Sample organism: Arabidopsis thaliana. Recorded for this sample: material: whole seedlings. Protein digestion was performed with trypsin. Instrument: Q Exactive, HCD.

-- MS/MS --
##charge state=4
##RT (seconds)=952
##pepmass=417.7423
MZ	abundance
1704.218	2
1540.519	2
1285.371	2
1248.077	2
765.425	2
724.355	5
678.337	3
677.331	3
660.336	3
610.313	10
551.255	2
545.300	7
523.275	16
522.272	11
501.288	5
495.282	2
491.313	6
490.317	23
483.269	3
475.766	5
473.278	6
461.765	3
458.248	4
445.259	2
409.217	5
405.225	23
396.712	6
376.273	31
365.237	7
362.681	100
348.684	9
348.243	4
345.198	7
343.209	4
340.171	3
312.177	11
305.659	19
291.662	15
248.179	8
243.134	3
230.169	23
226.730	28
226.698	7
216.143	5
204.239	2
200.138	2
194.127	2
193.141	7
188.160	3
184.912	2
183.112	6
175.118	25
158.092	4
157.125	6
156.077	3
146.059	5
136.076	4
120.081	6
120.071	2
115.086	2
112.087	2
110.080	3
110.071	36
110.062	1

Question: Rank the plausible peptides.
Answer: [+229.1629]-DQHNILEVNK[+229.1629]
Match confidence: 0.98

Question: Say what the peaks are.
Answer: 376.273 [y1], 490.317 [y2], 345.198 [b1], 610.313 [b3], 305.659 [b3++], 724.355 [b4], 362.681 [b4++], 475.766 [b6++], 445.259 [a2], 243.134 [internal-LE], 110.071 [H immonium], 230.169 [tag ion], 491.313 [y2 isotope]